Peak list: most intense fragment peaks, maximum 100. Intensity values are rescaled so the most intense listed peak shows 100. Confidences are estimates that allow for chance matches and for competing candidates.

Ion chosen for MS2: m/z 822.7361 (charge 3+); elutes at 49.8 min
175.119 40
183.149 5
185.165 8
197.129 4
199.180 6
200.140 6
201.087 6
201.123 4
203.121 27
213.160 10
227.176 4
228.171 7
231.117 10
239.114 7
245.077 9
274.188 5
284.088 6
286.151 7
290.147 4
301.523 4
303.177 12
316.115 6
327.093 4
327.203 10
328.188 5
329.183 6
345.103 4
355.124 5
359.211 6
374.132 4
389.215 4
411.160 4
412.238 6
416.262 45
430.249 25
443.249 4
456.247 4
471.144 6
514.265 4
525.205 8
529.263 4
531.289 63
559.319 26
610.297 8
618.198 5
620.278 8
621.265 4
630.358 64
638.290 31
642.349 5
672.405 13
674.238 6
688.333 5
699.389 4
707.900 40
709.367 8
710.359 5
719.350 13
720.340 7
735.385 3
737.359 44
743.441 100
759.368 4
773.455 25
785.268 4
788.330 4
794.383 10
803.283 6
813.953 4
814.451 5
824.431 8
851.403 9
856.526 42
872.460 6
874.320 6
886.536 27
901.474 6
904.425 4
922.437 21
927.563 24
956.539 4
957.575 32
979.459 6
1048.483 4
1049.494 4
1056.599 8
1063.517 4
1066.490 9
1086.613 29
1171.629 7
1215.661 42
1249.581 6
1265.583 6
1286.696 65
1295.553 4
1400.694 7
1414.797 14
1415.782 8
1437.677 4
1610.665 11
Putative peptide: HTGDNLVGGAGSGGDDEAILVDLQR
Match confidence: near certain
Monoisotopic mass: 2465.1783 Da
Precursor mass error: +3.3 ppm
Explained intensity: 55%
Bond coverage: 20 of 24
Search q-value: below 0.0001
Observed mass: 2465.186 Da
Order taken from the database: H1-T2, G3-D4, G13-D15
Ion assignments: 175.119 -> y1, 185.165 -> int LV-CO, 199.180 -> int IL-CO, 201.087 -> int EA, 213.160 -> int LV, 227.176 -> int IL, 239.114 -> b2, 245.077 -> int DE, 286.151 -> y2-NH3, 303.177 -> y2, 316.115 -> int DEA, 327.203 -> int NLV, 328.188 -> int LVD, 345.103 -> int GGDD, 411.160 -> b4, 416.262 -> y3, 456.247 -> int VDLQ, 514.265 -> y4-NH3, 525.205 -> b5, 531.289 -> y4, 610.297 -> a6, 620.278 -> b6-H2O, 621.265 -> b6-NH3, 630.358 -> y5, 638.290 -> b6, 709.367 -> a7, 719.350 -> b7-H2O, 737.359 -> b7, 743.441 -> y6, 794.383 -> b8, 851.403 -> b9, 856.526 -> y7, 904.425 -> b10-H2O, 922.437 -> b10, 927.563 -> y8, 979.459 -> b11, 1048.483 -> b12-H2O, 1049.494 -> b12-H2O 13C, 1056.599 -> y9, 1066.490 -> b12, 1171.629 -> y10, 1295.553 -> b15, 1400.694 -> y13, 1610.665 -> b18
Likely also present: MVKAEEALTLGLVDR, 2+, precursor 822.96. Ions: 231.117 -> b2, 290.147 -> y2, 359.211 -> b3, 389.215 -> y3, 430.249 -> b4, 559.319 -> y5, 672.405 -> y6, 688.333 -> b6, 759.368 -> b7, 773.455 -> y7, 872.460 -> b8, 886.536 -> y8, 957.575 -> y9, 1086.613 -> y10, 1215.661 -> y11, 1286.696 -> y12, 1414.797 -> y13

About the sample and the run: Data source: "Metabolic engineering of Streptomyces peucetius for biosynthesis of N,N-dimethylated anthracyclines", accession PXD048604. The sample is from Streptomyces peucetius subsp. caesius. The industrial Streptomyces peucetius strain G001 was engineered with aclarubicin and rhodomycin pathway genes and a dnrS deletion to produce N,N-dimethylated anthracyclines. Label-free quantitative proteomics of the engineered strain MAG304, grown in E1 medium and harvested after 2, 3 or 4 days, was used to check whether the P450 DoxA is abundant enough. The digest was prepared with trypsin. Note that the data were acquired on Q Exactive HF with HCD fragmentation.